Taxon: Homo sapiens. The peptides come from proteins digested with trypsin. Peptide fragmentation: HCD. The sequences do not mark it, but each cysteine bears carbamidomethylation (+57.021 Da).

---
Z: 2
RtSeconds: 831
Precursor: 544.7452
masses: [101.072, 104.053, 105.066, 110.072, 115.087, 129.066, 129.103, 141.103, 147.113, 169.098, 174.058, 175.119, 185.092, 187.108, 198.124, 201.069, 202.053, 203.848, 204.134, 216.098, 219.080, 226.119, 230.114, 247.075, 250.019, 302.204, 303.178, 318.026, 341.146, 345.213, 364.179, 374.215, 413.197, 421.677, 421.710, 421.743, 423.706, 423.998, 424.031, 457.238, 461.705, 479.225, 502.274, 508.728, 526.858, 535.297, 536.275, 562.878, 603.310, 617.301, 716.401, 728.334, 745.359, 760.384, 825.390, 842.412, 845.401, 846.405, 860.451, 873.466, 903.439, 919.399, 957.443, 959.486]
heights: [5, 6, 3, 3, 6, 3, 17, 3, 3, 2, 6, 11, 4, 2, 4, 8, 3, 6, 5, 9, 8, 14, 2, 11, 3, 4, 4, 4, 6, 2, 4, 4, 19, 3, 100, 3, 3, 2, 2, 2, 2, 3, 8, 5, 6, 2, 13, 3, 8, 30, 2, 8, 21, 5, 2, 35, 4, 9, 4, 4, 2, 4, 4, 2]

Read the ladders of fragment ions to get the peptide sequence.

A precursor at m/z 544.7452 with charge 2+ means a neutral mass of 1087.476 Da.

Starting from water plus a proton (19.018), the y series reads from the C-terminus:
y1 175.119: +156.101 = R
y2 303.178: +128.059 = Q
y3 374.215: +71.037 = A
y4 502.274: +128.059 = Q
y5 617.301: +115.027 = D
y6 745.359: +128.058 = Q
y7 842.412: +97.053 = P
y8 957.443: +115.031 = D
Last y ion to whole peptide (MH+): 131.04 = M

The peptide in the match is MDPQDQAQR, at 1087.472 Da by calculation.

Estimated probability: 0.99
Fragment assignments: imm. Q (101.072) | imm. M (104.053) | y1 (175.119) | PQ-28 internal (198.124) | a2 (219.080) | PQ internal (226.119) | b2 (247.075) | y2 (303.178) | DPQ internal (341.146) | y6-18^2 (364.179) | y3 (374.215) | y7-17^2 (413.197) | y7^2 (421.710) | y8^2 (479.225) | y4 (502.274) | y5 (617.301) | y6-17 (728.334) | y6 (745.359) | y7-17 (825.390) | y7 (842.412) | y8 (957.443)